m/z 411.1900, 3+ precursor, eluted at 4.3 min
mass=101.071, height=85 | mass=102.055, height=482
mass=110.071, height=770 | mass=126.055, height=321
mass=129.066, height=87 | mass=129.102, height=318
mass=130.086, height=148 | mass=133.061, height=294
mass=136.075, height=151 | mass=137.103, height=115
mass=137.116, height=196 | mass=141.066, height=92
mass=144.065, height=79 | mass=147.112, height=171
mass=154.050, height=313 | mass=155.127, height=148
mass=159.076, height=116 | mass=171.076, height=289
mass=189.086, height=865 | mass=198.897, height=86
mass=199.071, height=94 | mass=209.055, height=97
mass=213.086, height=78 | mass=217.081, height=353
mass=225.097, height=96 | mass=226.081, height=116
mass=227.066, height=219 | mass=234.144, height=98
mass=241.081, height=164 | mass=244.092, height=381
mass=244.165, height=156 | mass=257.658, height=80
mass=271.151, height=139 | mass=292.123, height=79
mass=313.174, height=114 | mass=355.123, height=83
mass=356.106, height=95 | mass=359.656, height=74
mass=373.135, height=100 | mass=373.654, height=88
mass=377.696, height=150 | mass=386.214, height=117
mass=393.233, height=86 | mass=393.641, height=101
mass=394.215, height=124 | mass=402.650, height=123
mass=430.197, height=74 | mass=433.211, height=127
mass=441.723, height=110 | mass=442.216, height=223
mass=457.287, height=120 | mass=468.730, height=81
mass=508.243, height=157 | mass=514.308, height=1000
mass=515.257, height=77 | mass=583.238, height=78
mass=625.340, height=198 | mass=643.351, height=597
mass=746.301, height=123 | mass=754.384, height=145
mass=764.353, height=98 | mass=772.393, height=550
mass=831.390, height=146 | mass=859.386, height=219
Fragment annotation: 147.112 = y1 | 244.165 = y2 | 457.287 = y4 | 514.308 = y5 | 257.658 = y5(2+) | 643.351 = y6 | 772.393 = y7 | 508.243 = y9(2+) | 217.081 = b2 | 129.102 = y1-18 | 130.086 = y1-17 | 625.340 = y6-18 | 313.174 = y6-18(2+) | 754.384 = y7-18 | 377.696 = y7-18(2+) | 441.723 = y8-18(2+) | 442.216 = y8-17(2+) | 199.071 = b2-18 | 189.086 = a2 | 244.092 = DQ internal | 271.151 = GGR internal | 355.123 = EDQ-18 internal | 373.135 = EDQ internal | 101.071 = imm Q | 102.055 = imm E
What it could be:
  SEDQEEGGRPK: 0.99
Calculated monoisotopic mass: 1230.5477 Da; Bonds covered: 7 of 10; Source protein: E3 ubiquitin-protein ligase ZNF598 (ZNF598, Q86UK7); Location: 364-374; Precursor neutral mass: 1230.548 Da; Stretches of unproven order: S1-E2, D3-Q4, G8-R9

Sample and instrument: The sample originates from Homo sapiens. Experimental condition: strain: HEK293; material: cells; extract: total proteome; method: SILAC labelling; fraction: 04. Proteins were proteolysed with trypsin. MS2 fragmentation method: HCD.